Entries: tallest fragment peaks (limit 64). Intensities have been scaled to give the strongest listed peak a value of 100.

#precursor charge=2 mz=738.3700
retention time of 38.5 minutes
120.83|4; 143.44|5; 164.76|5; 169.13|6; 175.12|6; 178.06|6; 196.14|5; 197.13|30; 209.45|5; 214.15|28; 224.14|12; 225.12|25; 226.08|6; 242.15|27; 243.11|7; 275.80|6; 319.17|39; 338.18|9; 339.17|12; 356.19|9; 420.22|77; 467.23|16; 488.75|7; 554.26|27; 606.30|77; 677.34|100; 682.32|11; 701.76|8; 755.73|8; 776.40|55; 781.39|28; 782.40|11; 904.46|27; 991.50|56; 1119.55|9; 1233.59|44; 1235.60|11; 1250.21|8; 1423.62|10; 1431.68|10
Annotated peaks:
677.34 y6
420.22 y4
606.30 y5
991.50 y9
776.40 y7
1233.59 y11
319.17 y3
781.39 b7-NH3
214.15 a2
242.15 b2
554.26 b5-NH3
904.46 y8
225.12 b2-NH3
467.23 b4-NH3
224.14 b2-H2O
339.17 y6²⁺
682.32 b6-NH3
1119.55 y10
356.19 b3
338.18 b3-H2O
243.11 int. NQ
175.12 y1
Best match: QLNQSQVAWTGSR selected as M+1 (probable, 90%)
Calculated mass: 1473.7324 Da
Intensity explained: 82%
Measured neutral mass: 1474.725 Da (M+1 peak)
Residues the ladder does not order: Q1-L2, G11-S12

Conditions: Sample from Homo sapiens. Proteins were digested with trypsin. Fragmented using HCD.